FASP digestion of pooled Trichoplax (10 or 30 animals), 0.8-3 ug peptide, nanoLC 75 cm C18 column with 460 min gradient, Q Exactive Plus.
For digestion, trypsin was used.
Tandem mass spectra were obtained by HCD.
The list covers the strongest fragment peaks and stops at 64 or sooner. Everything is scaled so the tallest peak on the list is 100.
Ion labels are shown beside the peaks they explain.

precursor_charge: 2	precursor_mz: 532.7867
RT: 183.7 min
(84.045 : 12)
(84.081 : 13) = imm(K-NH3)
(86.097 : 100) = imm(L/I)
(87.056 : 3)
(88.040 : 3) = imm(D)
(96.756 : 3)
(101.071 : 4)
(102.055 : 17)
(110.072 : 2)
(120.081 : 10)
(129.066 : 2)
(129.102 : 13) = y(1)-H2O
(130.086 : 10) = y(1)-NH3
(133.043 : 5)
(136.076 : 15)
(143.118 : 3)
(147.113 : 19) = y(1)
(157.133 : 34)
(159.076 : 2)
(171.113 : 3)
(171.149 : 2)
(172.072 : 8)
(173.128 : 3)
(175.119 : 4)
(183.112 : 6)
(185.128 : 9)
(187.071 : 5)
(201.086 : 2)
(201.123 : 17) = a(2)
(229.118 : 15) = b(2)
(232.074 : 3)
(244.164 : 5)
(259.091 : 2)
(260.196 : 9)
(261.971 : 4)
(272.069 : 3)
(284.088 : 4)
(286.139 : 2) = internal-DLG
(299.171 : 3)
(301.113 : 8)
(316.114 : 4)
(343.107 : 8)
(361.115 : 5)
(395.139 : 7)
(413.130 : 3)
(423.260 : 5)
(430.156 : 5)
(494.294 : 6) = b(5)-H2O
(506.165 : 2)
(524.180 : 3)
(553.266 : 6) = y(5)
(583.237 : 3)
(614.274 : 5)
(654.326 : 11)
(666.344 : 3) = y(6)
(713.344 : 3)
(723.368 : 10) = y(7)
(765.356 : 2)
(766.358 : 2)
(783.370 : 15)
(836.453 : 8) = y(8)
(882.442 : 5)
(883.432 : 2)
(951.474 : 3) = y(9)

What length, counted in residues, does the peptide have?
It has 10 residues.

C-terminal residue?
The residue is lysine (K).

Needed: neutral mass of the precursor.
1063.559 Da [(m/z − 1.00728) × 2].

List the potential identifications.
1. IDLGLSSMTK, 99%

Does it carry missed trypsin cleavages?
None.

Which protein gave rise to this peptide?
H/ACA ribonucleoprotein complex subunit 2 (TRIADDRAFT_7686, B3S3H1, Trichoplax adhaerens), residues 94 to 103.

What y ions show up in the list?
y1, y5, y6, y7, y8 and y9.

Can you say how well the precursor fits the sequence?
Calculation gives m/z 532.7864, hence an error of +0.5 ppm.